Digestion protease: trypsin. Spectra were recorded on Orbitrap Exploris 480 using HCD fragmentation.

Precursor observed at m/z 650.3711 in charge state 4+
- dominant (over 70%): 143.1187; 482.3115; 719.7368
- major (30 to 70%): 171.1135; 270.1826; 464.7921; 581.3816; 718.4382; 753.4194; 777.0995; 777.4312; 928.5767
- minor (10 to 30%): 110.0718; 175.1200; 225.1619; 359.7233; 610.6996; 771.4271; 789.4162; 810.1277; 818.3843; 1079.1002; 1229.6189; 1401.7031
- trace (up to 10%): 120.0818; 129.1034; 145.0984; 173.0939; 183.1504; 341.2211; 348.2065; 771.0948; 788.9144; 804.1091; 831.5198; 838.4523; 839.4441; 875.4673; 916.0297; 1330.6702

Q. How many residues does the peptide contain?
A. Residue count: 24.

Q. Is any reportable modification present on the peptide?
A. The answer is no.

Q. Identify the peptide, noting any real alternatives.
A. GLVATPDDVRETVFGLPLHVPPLR
ID confidence: 99%

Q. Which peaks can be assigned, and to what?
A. 110.0718 = imm(H), 120.0818 = imm(F), 143.1187 = a2, 145.0984 = internal-AT-CO, 171.1135 = b2, 173.0939 = internal-AT, 175.1200 = y1, 270.1826 = b3, 341.2211 = b4, 348.2065 = internal-PLH, 359.7233 = y6²⁺, 464.7921 = y8²⁺, 482.3115 = y4, 581.3816 = y5, 610.6996 = y16³⁺, 718.4382 = y6, 719.7368 = y19³⁺, 753.4194 = y20³⁺, 771.0948 = b22³⁺, 771.4271 = b22³⁺ M+1, 777.0995 = y21³⁺, 777.4312 = y21³⁺ M+1, 810.1277 = y22³⁺, 831.5198 = y7, 875.4673 = b17-H2O²⁺, 928.5767 = y8, 1079.1002 = y19²⁺